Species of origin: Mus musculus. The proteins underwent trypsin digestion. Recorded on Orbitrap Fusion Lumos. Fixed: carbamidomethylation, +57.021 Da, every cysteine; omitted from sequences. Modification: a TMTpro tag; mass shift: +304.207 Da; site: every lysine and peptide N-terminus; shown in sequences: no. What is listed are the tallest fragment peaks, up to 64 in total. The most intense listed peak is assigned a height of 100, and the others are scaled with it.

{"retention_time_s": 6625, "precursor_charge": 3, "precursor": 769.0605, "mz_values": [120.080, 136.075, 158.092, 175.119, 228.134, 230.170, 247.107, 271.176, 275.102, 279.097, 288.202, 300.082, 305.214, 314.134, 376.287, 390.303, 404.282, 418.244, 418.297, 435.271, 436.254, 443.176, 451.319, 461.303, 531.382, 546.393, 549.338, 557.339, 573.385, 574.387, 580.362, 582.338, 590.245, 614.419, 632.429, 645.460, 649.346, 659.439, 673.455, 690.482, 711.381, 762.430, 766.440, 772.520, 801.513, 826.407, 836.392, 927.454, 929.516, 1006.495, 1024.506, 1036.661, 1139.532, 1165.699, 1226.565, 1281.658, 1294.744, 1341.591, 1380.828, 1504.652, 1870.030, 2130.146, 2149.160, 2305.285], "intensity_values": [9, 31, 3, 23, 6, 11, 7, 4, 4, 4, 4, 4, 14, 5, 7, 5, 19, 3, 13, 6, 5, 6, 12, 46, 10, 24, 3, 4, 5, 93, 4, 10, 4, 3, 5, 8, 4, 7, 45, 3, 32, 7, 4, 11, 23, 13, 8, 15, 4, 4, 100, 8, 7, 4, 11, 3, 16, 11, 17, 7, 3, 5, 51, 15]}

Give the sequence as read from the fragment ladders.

The precursor at m/z 769.0605, charge 3+, has a neutral mass of 2304.160 Da.

y series, read from the C-terminus, beginning at water plus a proton (19.018):
y1 175.119: +156.101 = R
y2 288.202: +113.083 = L/I
y3 435.271: +147.069 = F
y4 582.338: +147.067 = F
y5 711.381: +129.043 = E
y6 826.407: +115.026 = D
y7 927.454: +101.047 = T
y8 1024.506: +97.052 = P
y9 1139.532: +115.026 = D
y10 1226.565: +87.033 = S
y11 1341.591: +115.026 = possibly D
y12 1504.652: +163.061 = Y
Step from the last y ion to MH+: 800.51 = a stretch of undetermined residues

From the N-terminus, the b series, with one proton (1.007) as its origin:
b1 404.282: +403.275 = V with the terminal +304.21
b2 461.303: +57.021 = G
b3 574.387: +113.084 = L/I
b4 673.455: +99.068 = V
b5 801.513: +128.058 = Q
b? 1281.658: +480.145 = a stretch of undetermined residues

Reading, N- to C-terminus: VGLVQY[115.026 Da]SDPTDEFFLR (unresolved stretches are given as masses). Read L as L or I.

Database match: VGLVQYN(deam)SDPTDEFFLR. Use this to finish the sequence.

- N(deam): calculated 115.027, observed 115.026
The peptide's calculated mass is 2304.160 Da.

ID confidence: confident, 99%
Peak labels: y1 at 175.119 | y2 at 288.202 | y3 at 435.271 | y4 at 582.338 | y5 at 711.381 | y6 at 826.407 | y7 at 927.454 | y8 at 1024.506 | y9 at 1139.532 | y10 at 1226.565 | y11 at 1341.591 | y12 at 1504.652 | b1 at 404.282 | b2 at 461.303 | b3 at 574.387 | b4 at 673.455 | b5 at 801.513 | b9 at 1281.658 | y1-NH3 at 158.092 | y2-NH3 at 271.176 | y3-NH3 at 418.244 | y8-H2O at 1006.495 | a1 at 376.287 | a3 at 546.393 | a4 at 645.460 | VQ internal at 228.134 | YN(deam) internal at 279.097 | DPT internal at 314.134 | PTDE internal at 443.176 | PTDEF internal at 590.245 | imm F at 120.080 | imm Y at 136.075 | cleaved tag at 305.214